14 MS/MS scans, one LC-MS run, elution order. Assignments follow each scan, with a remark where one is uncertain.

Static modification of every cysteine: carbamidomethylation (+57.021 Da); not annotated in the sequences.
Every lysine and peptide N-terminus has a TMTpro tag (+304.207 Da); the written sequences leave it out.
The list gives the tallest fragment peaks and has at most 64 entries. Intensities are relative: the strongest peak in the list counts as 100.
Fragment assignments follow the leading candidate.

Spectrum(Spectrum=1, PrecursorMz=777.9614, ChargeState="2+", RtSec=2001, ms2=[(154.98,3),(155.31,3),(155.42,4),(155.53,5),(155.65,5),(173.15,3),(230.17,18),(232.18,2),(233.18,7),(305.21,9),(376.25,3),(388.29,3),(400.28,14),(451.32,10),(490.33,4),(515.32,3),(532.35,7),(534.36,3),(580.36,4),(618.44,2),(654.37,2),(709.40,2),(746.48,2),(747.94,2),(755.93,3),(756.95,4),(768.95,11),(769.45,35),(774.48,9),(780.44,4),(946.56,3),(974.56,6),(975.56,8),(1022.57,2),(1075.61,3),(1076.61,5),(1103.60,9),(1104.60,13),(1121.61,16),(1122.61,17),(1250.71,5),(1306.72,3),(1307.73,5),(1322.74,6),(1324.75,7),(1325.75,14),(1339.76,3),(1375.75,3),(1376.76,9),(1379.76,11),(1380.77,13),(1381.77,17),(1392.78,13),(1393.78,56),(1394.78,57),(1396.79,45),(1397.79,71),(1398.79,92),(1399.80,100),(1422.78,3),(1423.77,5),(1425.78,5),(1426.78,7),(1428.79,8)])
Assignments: tag ion 305.21 | b1+ 376.25 | y1+ 451.32 | b2-NH3+ 515.32 | b2+ 532.35 | y2+ 580.36 | y3+ 709.40 | a4+ 746.48 | parent-NH3++ 768.95 | parent-NH3++ isotope 769.45 | b4+ 774.48 | y4+ 780.44 | a6+ 946.56 | b6+ 974.56 | b6+ isotope 975.56 | y6+ 1022.57 | a7+ 1075.61 | a7+ isotope 1076.61 | b7+ 1103.60 | b7+ isotope 1104.60
Putative peptide: ARIEAEEK picked at isotope +1
ID confidence: likely
Also possible: none

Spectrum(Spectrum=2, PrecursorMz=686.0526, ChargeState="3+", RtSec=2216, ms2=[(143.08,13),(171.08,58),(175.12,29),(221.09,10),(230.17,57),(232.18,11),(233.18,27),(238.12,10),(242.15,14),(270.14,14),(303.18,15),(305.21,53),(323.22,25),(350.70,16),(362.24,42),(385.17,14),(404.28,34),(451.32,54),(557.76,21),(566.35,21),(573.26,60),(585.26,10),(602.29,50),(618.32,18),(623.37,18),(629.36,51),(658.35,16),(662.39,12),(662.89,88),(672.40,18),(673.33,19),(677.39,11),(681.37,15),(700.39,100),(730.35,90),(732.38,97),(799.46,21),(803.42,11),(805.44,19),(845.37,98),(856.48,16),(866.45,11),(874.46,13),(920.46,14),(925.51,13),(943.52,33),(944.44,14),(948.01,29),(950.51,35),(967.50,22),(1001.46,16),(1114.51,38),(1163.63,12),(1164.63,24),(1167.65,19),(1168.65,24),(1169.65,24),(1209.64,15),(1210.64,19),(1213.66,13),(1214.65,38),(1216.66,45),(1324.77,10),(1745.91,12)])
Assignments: tag ion 305.21 | b1+ 362.24 | y1+ 451.32 | y2+ 566.35 | y3+ 623.37 | y7++ 662.89 | b5+ 732.38 | b11++ 803.42 | y7+ 1324.77
Putative peptide: GPTGDPGKN[Deamidated]GDK
ID confidence: likely
Also possible: none

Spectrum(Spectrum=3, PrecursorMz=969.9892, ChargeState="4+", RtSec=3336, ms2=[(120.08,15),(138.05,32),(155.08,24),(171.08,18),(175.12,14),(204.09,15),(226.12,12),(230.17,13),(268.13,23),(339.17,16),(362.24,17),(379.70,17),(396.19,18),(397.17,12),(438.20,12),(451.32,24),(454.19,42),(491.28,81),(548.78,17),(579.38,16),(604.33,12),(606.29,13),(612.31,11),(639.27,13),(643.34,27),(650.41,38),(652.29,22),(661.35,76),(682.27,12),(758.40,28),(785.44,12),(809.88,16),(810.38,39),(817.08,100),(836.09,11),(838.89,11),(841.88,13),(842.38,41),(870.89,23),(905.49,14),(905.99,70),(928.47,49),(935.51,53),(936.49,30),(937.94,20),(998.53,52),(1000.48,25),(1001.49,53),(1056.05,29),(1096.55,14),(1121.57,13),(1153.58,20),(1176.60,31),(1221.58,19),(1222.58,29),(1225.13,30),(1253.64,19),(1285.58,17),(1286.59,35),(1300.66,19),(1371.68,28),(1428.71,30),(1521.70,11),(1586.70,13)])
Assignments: imm(F) 120.08 | internal GP 155.08 | internal P[Oxidation]G 171.08 | internal GPA 226.12 | internal P[Oxidation]GP 268.13 | internal P[Oxidation]GPA 339.17 | b1+ 362.24 | internal P[Oxidation]GPAG 396.19 | internal EP[Oxidation]GP 397.17 | internal P[Oxidation]GPP[Oxidation]G 438.20 | y1+ 451.32 | b2+ 491.28 | y3+ 579.38 | b3+ 604.33 | b4-H2O+ 643.34 | y4+ 650.41 | b4+ 661.35 | b5+ 758.40 | y20+++ 817.08 | y21+++ 836.09 | b7+ 928.47 | y7+ 935.51 | b9+ 1096.55 | y9+ 1121.57 | b10+ 1153.58 | y20++ 1225.13 | y21++ 1253.64 | b12+ 1371.68 | b13+ 1428.71
Putative peptide: GEP[Oxidation]GPP[Oxidation]GPAGFAGP[Oxidation]P[Oxidation]GADGQP[Oxidation]GAKGEP[Oxidation]GDAGAK
ID confidence: likely
Also possible: none

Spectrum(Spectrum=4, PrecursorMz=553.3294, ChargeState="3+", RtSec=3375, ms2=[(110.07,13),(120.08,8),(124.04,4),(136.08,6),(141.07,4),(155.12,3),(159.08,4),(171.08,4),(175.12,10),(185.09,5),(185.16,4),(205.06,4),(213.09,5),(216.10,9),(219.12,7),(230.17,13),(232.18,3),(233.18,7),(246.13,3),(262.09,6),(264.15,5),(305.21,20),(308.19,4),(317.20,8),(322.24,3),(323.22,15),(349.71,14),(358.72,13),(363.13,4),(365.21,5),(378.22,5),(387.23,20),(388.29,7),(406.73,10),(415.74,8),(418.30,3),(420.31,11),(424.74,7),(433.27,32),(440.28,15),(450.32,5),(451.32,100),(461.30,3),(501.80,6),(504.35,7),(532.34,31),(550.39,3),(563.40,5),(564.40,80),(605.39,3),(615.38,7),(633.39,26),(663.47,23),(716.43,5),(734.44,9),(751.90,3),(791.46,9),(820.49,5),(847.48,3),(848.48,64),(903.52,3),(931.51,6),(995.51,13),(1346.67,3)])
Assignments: internal TG-H2O 141.07 | internal TG 159.08 | internal GM[Oxidation] 205.06 | internal TGG 216.10 | internal GGM[Oxidation] 262.09 | tag ion 305.21 | internal TGGM[Oxidation] 363.13 | b1+ 433.27 | y1+ 451.32 | a2+ 504.35 | b2+ 532.34 | y2+ 564.40 | a3+ 605.39 | b3-H2O+ 615.38 | b3+ 633.39 | y3+ 663.47 | b4-H2O+ 716.43 | b4+ 734.44 | b5+ 791.46 | a6+ 820.49 | b6+ 848.48 | b7-CH4SO+ 931.51 | b7+ 995.51
Putative peptide: QVTTGGM[Oxidation]VLK
ID confidence: confident
Also possible: none

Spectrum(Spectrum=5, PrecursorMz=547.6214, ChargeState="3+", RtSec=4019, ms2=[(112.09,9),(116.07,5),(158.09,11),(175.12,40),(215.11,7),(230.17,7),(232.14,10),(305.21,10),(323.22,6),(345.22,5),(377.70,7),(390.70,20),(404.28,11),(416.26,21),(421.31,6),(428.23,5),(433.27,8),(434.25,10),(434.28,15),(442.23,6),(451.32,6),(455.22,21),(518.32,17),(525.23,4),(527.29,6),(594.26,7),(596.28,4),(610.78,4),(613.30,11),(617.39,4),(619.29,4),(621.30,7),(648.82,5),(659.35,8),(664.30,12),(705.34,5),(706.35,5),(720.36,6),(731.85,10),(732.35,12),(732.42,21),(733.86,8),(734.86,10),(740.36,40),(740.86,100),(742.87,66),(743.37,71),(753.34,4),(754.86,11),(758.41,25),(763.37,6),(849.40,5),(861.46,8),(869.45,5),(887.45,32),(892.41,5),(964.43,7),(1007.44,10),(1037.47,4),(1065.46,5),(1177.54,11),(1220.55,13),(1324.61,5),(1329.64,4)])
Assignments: imm(R-NH3) 112.09 | y1-NH3+ 158.09 | y1+ 175.12 | y2-NH3+ 215.11 | y2+ 232.14 | tag ion 305.21 | y3+ 345.22 | b1+ 404.28 | y4+ 416.26 | y9++ 455.22 | b2+ 518.32 | y5-H2O+ 527.29 | y12-NH3++ 610.78 | b3+ 617.39 | y12++ 619.29 | y7+ 659.35 | b4+ 732.42 | y8+ 758.41 | y9-NH3+ 892.41 | y10-NH3+ 1007.44 | y12-NH3+ 1220.55
Putative peptide: VNVDEVGGEALGR with a sodium ion in place of a proton (+21.982 Da); the site is not settled
ID confidence: probable
Also possible: none

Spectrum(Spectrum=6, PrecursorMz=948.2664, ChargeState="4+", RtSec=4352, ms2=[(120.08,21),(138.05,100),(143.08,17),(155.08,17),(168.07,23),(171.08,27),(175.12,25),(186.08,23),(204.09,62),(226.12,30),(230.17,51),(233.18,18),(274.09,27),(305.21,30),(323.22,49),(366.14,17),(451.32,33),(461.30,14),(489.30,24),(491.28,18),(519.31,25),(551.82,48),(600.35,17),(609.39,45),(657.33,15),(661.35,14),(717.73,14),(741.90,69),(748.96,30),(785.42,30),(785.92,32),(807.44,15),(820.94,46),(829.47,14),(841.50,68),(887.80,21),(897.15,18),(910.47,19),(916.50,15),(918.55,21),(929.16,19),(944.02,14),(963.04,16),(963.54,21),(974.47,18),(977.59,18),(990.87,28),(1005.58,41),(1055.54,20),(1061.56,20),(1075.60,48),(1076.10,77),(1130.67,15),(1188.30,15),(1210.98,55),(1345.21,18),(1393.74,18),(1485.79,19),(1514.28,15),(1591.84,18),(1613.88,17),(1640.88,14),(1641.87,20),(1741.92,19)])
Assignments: imm(F) 120.08 | internal GAP 226.12 | tag ion 305.21 | y1+ 451.32 | b8++ 551.82 | b9++ 600.35 | y3+ 609.39 | b12++ 741.90 | y11++ 748.96 | b13++ 785.42 | b13++ isotope 785.92 | b14++ 820.94 | y13++ 841.50 | y24+++ 929.16 | y15++ 963.04 | y15++ isotope 963.54 | a7+ 977.59 | b7+ 1005.58 | y17++ 1075.60 | y17++ isotope 1076.10 | y8+ 1130.67 | b14+ 1640.88 | b14+ isotope 1641.87
Putative peptide: TARPFGAPPPADSAPQQN[Deamidated]GQPLRPLVPDASK
ID confidence: probable
Also possible: none

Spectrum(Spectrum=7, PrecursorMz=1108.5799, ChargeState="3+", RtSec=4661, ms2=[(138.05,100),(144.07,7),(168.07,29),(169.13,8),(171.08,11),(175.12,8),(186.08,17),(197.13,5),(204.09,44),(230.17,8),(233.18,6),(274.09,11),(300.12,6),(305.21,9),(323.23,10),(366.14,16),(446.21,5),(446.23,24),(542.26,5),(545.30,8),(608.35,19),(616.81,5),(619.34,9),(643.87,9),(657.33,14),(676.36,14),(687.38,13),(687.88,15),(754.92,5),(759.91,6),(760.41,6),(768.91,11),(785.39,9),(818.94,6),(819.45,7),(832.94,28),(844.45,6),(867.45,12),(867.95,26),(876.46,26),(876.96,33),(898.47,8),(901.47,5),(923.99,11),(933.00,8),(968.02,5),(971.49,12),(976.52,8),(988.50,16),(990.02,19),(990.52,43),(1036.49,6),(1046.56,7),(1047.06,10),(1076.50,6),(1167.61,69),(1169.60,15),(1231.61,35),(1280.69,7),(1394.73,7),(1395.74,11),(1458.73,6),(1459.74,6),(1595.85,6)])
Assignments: y1+ 175.12 | tag ion 305.21 | y4+ 446.23 | y5+ 545.30 | b5++ 608.35 | b6++ 643.87 | b7++ 687.38 | b7++ isotope 687.88 | b8-H2O++ 759.91 | b8-H2O++ isotope 760.41 | b8++ 768.91 | b9++ 832.94 | b10-H2O++ 867.45 | b10-NH3++ 867.95 | b10++ 876.46 | b10++ isotope 876.96 | b11-H2O++ 923.99 | b11++ 933.00 | b12++ 990.02 | b12++ isotope 990.52 | b13++ 1046.56 | b13++ isotope 1047.06 | y11+ 1231.61 | y13+ 1458.73 | y13+ isotope 1459.74
Putative peptide: EKFSDASYQSINIP[Oxidation]VTQNMVPSSR picked at isotope +1
ID confidence: possible
Also possible: EKFSDASYQSINIPVTQNM[Oxidation]VPSSR picked at isotope +1 (possible)

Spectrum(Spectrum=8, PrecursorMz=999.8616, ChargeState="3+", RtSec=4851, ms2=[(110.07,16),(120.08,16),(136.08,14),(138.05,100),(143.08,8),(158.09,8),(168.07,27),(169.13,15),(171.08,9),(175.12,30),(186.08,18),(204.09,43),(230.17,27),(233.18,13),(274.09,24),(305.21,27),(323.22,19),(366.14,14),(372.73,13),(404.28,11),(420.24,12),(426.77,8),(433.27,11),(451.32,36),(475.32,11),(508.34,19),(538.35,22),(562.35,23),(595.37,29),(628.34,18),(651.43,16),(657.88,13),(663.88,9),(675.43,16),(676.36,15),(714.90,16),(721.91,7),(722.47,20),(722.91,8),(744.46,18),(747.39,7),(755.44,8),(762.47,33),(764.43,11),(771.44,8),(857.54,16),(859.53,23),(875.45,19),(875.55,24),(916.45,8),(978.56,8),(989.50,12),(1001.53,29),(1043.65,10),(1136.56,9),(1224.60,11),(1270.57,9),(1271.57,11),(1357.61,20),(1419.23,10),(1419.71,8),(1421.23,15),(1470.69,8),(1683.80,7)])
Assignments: imm(H) 110.07 | imm(F) 120.08 | tag ion 305.21 | b1+ 433.27 | y1+ 451.32 | y2+ 538.35 | y3+ 651.43 | b3+ 676.36 | y4+ 722.47 | b4+ 747.39 | y5+ 859.53 | b5+ 875.45 | b7+ 989.50 | y7+ 1043.65 | b8+ 1136.56
Putative peptide: QQN[Deamidated]AQGGFSSTQ[Deamidated]DTVVALHALSK
ID confidence: likely
Also possible: QQ[Deamidated]NAQGGFSSTQ[Deamidated]DTVVALHALSK (unlikely)

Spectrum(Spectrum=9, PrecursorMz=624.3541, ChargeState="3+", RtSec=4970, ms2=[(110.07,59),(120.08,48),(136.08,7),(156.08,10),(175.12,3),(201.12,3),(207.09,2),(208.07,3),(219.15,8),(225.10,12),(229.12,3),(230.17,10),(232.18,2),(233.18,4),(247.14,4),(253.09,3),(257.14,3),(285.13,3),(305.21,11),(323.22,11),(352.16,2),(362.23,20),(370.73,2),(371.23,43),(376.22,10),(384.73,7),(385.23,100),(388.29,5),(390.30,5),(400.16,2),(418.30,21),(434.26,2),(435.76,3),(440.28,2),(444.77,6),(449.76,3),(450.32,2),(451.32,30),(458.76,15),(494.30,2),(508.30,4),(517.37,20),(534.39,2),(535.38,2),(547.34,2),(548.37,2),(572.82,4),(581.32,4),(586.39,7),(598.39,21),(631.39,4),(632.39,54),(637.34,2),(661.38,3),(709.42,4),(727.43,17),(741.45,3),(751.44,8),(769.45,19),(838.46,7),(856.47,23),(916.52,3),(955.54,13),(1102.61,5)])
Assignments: imm(H) 110.07 | imm(F) 120.08 | internal VE-CO 201.12 | internal FV-CO 219.15 | internal N[Deamidated]H-CO 225.10 | internal VE 229.12 | internal FV 247.14 | internal N[Deamidated]H 253.09 | internal HF-CO 257.14 | internal HF 285.13 | tag ion 305.21 | internal VN[Deamidated]H 352.16 | b4-H2O++ 376.22 | b4++ 385.23 | a1+ 390.30 | internal N[Deamidated]HF 400.16 | b1+ 418.30 | b5-H2O++ 449.76 | y1+ 451.32 | b5++ 458.76 | b6++ 508.30 | b2+ 517.37 | b7++ 572.82 | y2+ 598.39 | b3+ 632.39 | b8++ 637.34 | y3-H2O+ 709.42 | y3+ 727.43 | a4+ 741.45 | b4-H2O+ 751.44 | b4+ 769.45 | y4-H2O+ 838.46 | y4+ 856.47 | b5+ 916.52 | y5+ 955.54 | y6+ 1102.61
Putative peptide: LVN[Deamidated]HFVEEFK
ID confidence: confident
Also possible: none

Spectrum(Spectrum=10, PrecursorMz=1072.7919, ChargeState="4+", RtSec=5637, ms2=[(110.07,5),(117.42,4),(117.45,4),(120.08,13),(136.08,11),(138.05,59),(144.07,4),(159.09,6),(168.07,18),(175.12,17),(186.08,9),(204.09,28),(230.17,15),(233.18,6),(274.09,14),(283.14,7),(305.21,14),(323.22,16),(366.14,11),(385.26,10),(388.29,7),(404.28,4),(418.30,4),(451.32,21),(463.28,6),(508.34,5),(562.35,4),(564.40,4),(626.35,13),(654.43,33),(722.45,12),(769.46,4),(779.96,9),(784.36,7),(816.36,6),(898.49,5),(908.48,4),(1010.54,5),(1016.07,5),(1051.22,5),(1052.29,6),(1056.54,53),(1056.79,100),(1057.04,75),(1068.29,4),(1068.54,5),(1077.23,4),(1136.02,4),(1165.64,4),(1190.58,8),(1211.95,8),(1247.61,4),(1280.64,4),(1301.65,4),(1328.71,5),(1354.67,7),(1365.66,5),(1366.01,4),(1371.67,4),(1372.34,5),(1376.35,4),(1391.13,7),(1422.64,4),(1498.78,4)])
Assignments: imm(F) 120.08 | y1+ 175.12 | tag ion 305.21 | y3+ 385.26 | y6+ 654.43 | y10++ 722.45 | y7+ 769.46 | y11++ 779.96 | b11++ 816.36 | y8+ 898.49 | parent-CH4SO++++ 1056.54 | parent-CH4SO++++ isotope 1056.79 | parent-CH4SO++++ 2nd isotope 1057.04 | parent-NH3++++ 1068.29 | parent-NH3++++ isotope 1068.54 | b17++ 1136.02 | y18++ 1165.64 | y29+++ 1211.95 | b29+++ 1301.65 | y21++ 1328.71 | b31+++ 1371.67 | b22++ 1422.64
Putative peptide: SM[Oxidation]DFEEAERSEPTQALELTEDDIKEDGIVPLR picked at isotope +1
ID confidence: probable
Also possible: none

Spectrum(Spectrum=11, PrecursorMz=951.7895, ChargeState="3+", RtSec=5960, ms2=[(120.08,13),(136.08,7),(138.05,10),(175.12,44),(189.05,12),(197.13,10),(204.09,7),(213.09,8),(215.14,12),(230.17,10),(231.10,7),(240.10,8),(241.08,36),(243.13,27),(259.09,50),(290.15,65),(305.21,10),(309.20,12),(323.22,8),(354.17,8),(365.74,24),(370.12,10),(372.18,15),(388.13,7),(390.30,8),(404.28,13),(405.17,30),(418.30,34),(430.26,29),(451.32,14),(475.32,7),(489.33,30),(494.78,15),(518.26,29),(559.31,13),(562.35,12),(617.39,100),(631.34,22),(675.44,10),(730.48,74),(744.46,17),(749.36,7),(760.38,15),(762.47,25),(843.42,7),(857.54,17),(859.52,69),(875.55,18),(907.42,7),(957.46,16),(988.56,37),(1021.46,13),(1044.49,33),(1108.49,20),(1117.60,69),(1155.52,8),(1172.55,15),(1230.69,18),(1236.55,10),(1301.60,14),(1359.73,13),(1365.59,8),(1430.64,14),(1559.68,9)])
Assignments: y1+ 175.12 | internal LE-CO 215.14 | internal EE-CO 231.10 | internal EE-H2O 241.08 | internal LE 243.13 | internal EE 259.09 | y2+ 290.15 | tag ion 305.21 | internal LEE-H2O 354.17 | internal EEE-H2O 370.12 | internal LEE 372.18 | internal EEE 388.13 | a1+ 390.30 | y3+ 405.17 | b1+ 418.30 | b2+ 489.33 | y4+ 518.26 | b3+ 617.39 | y5+ 631.34 | b4+ 730.48 | y6+ 760.38 | y7-CH4SO+ 843.42 | b5+ 859.52 | y7+ 907.42 | y8-CH4SO+ 957.46 | b6+ 988.56 | y8+ 1021.46 | y9-CH4SO+ 1044.49 | y9+ 1108.49 | b7+ 1117.60 | y10-CH4SO+ 1172.55 | b8+ 1230.69 | y10+ 1236.55 | y11-CH4SO+ 1301.60 | b9+ 1359.73 | y11+ 1365.59 | y12-CH4SO+ 1430.64 | y13-CH4SO+ 1559.68
Putative peptide: IAQLEEELEEEQSNM[Oxidation]ELLN[Deamidated]DR
ID confidence: confident
Also possible: none

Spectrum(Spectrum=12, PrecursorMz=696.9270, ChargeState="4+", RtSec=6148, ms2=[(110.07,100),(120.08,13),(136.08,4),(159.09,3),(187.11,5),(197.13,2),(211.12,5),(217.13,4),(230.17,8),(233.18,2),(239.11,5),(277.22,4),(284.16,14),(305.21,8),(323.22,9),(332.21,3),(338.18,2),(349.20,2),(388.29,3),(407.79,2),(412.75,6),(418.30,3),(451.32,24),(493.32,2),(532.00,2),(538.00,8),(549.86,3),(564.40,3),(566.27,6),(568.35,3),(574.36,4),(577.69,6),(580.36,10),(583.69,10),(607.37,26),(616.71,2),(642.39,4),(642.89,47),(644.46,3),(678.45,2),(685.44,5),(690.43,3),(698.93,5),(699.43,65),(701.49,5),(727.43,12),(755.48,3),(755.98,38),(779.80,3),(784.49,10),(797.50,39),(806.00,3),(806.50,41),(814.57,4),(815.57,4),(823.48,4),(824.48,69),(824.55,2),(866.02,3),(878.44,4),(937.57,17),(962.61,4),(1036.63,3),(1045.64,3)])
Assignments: none
Putative peptide: unknown

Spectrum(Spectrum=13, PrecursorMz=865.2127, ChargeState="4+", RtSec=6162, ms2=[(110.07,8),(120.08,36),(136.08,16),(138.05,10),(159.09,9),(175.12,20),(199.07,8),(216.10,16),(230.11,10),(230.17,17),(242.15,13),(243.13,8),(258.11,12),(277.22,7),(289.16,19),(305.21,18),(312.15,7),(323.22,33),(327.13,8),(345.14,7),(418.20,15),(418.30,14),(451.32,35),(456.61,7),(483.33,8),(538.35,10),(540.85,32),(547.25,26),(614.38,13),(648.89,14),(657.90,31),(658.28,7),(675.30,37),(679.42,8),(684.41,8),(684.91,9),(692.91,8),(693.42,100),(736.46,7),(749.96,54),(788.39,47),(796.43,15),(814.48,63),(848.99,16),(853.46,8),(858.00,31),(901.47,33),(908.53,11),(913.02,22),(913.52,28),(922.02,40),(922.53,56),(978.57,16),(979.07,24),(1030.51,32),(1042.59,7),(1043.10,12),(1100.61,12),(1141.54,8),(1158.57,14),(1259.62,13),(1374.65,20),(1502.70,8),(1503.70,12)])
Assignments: none
Putative peptide: no reliable match

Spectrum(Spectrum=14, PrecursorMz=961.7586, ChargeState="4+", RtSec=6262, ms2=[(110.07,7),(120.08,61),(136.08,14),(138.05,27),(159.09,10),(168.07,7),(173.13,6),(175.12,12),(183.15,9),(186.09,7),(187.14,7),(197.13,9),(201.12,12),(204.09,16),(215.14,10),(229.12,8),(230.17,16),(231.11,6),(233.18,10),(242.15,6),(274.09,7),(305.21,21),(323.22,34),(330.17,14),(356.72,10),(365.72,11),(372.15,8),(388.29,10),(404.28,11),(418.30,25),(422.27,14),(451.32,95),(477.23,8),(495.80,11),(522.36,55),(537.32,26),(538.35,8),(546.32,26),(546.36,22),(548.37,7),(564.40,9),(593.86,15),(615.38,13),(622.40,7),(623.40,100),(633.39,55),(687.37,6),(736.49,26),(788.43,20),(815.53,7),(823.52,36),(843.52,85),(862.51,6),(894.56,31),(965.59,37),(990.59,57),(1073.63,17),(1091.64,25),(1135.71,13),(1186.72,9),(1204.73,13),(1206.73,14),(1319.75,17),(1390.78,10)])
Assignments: imm(F) 120.08 | internal SI-CO 173.13 | internal AN 186.09 | internal TL-CO 187.14 | internal TL-H2O 197.13 | internal SI 201.12 | internal TL 215.14 | internal LD 229.12 | internal AGI 242.15 | tag ion 305.21 | internal TLD 330.17 | internal DANA 372.15 | b1+ 418.30 | y1+ 451.32 | internal FTLD 477.23 | y2+ 522.36 | b2+ 546.36 | b3-H2O+ 615.38 | y3+ 623.40 | b3+ 633.39 | internal PLFTLD 687.37 | y4+ 736.49 | a5+ 815.53 | y5+ 823.52 | b5+ 843.52 | y6+ 894.56 | y7+ 965.59 | b6+ 990.59 | b7-H2O+ 1073.63 | b7+ 1091.64 | b8-H2O+ 1186.72 | b8+ 1204.73 | y10+ 1206.73 | b9+ 1319.75 | b10+ 1390.78
Putative peptide: IQSPLFTLDANADIGN[Deamidated]GTTSANEAGIAASITAK picked at isotope +2
ID confidence: likely
Also possible: IQSPLFTLDANADIGNGTTSAN[Deamidated]EAGIAASITAK picked at isotope +2 (unlikely)

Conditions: Sample species: Homo sapiens. Protease used: trypsin. Instrument = Orbitrap Exploris 480; fragmentation = HCD.